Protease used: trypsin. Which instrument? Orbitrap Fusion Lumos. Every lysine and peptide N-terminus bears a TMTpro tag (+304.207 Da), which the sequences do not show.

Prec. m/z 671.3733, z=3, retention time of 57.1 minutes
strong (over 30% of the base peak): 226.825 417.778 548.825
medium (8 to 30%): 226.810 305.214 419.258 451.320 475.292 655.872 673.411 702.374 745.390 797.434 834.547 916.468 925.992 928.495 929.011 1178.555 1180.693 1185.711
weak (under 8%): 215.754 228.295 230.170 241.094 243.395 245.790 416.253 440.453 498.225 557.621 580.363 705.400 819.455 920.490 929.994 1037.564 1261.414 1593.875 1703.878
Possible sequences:
  NPADVDFN[Deamidated]NLKR 80%
Measured neutral mass: 2011.098 Da
Ions assigned: y4 2+ (417.78); y6 2+ (548.83); b1 (419.26); b4 (702.37); y4 (834.55); y11 2+ (797.43); b6 (916.47); whole tag (305.21); y5 2+ (475.29); b8 (1178.56); y8 2+ (655.87)